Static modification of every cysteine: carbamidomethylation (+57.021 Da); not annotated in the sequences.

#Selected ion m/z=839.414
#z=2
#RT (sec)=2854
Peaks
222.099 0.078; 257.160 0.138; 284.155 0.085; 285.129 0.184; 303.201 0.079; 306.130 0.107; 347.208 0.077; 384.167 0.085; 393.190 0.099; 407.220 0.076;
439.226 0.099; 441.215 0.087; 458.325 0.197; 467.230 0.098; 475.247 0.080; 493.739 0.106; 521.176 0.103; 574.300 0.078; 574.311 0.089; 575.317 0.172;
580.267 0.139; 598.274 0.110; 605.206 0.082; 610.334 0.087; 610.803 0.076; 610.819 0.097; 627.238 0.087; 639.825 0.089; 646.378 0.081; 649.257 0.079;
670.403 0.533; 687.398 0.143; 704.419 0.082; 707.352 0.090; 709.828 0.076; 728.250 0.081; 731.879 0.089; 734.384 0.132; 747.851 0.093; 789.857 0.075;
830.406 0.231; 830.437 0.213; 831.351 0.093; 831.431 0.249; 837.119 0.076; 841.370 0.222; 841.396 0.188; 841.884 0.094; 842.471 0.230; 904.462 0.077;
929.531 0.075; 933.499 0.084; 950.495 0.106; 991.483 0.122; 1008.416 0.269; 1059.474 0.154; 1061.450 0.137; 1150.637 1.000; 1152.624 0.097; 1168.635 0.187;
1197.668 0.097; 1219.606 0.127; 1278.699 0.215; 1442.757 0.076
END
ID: HFTVMNYDPDVVLK
ID confidence: 0.90
PTMs: none | Formula: C77H116N18O22S | Calculated monoisotopic mass: 1676.8232 Da | Explained intensity: 19% | Cleavages seen: 4 of 13 | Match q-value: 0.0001
Ion assignments:
285.129: b2
458.325: y4
467.230: b4-H2O
598.274: b5-H2O
670.403: y6
709.828: b12++
830.406: p-H2O++
1008.416: b8

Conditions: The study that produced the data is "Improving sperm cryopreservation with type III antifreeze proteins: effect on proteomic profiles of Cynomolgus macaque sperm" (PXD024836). Sample details: organism: Macaca fascicularis; material: sperm. Proteolytic enzyme: trypsin. Instrument of acquisition: timsTOF Pro.